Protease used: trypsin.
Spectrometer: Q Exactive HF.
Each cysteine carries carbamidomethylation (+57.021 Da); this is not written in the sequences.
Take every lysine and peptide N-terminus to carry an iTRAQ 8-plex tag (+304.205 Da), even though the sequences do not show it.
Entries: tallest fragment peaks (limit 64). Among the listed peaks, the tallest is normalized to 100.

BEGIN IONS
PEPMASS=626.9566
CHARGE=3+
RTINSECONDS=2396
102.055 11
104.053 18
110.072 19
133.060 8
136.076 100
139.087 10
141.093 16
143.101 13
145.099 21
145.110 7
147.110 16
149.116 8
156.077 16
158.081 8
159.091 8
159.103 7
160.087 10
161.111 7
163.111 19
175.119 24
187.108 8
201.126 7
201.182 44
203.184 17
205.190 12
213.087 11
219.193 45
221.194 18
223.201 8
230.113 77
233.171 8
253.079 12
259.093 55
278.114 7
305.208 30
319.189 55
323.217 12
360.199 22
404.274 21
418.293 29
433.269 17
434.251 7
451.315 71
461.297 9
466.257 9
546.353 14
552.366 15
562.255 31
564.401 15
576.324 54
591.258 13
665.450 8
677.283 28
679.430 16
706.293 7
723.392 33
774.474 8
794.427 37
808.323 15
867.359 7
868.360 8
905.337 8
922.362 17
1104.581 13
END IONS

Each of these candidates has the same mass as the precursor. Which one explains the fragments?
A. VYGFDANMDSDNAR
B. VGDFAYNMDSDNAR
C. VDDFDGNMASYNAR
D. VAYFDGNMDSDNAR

B, that is, VGDFAYNMDSDNAR.

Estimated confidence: 99%
Fragment annotation:
104.05	M immonium
136.08	Y immonium
175.12	y1
360.20	y3
404.27	b1
461.30	b2
562.26	y5
576.32	b3
677.28	y6
723.39	b4
794.43	b5
808.32	y7
905.34	y8-NH3
922.36	y8